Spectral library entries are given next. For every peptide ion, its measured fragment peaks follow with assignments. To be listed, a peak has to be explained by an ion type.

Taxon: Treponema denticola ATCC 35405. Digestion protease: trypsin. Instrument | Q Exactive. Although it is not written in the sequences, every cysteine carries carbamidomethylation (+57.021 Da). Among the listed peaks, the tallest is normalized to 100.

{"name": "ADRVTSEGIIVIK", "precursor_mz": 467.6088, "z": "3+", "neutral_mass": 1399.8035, "peak_mz": [129.102, 130.086, 147.113, 159.077, 260.197, 284.197, 343.173, 359.265, 383.266, 472.349, 525.279, 543.289, 602.328, 612.312, 630.315, 642.455, 788.390, 816.381], "intensity": [97, 55, 100, 15, 59, 39, 34, 28, 14, 35, 17, 13, 14, 21, 19, 18, 14, 44], "label": ["y1-H2O", "y1-NH3", "y1", "a2", "y2", "int(GII)", "b3", "y3", "int(GIIV)", "y4", "b5-H2O", "b5", "a6", "b6-H2O", "b6", "y6", "a8", "b8"]}
Confidence: 99%

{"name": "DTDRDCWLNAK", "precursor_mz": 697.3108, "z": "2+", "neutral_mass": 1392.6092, "peak_mz": [129.102, 130.086, 147.113, 159.092, 189.087, 200.139, 218.150, 228.134, 315.166, 332.193, 445.278, 488.211, 603.236, 639.799, 735.273, 763.267, 921.352, 949.346, 1034.435, 1062.432, 1176.472], "intensity": [100, 75, 90, 67, 13, 12, 83, 13, 31, 39, 13, 13, 23, 11, 14, 63, 56, 76, 61, 49, 37], "label": ["y1-H2O", "y1-NH3", "y1", "immonium W", "a2", "y2-H2O", "y2", "int(LN)", "y3-NH3", "y3", "y4", "b4", "b5", "y10++", "a6", "b6", "a7", "b7", "a8", "b8", "b9"]}
Confidence: 99%

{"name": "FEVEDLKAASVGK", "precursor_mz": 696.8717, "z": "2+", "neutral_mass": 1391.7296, "peak_mz": [120.081, 129.102, 130.086, 147.113, 186.124, 201.123, 204.134, 211.108, 229.118, 245.076, 249.123, 277.118, 303.202, 344.145, 358.161, 376.187, 390.236, 461.273, 500.279, 509.283, 532.309, 558.817, 660.404, 773.488, 888.515, 1017.557, 1116.627], "intensity": [95, 46, 14, 16, 11, 21, 41, 4, 13, 8, 87, 100, 7, 21, 5, 10, 13, 12, 4, 5, 26, 6, 17, 11, 12, 13, 8], "label": ["immonium F", "y1-H2O", "y1-NH3", "y1", "y2-H2O", "int(EV-CO)", "y2", "int(EV-H2O)", "int(EV)", "int(ED)", "a2", "b2", "y3", "int(VED)", "int(EVE)", "b3", "y4", "y5", "y10-H2O++", "y10++", "y6", "y11++", "y7", "y8", "y9", "y10", "y11"]}
Confidence: 99%

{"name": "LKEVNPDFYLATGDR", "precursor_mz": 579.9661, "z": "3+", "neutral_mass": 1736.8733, "peak_mz": [120.081, 136.076, 158.092, 175.119, 213.087, 330.139, 347.168, 448.215, 519.252, 632.337, 795.403, 796.418, 943.486], "intensity": [84, 100, 19, 68, 21, 10, 17, 27, 53, 29, 12, 10, 9], "label": ["immonium F", "immonium Y", "y1-NH3", "y1", "int(PD)", "y3-NH3", "y3", "y4", "y5", "y6", "y7", "b7", "b8"]}
Confidence: 98%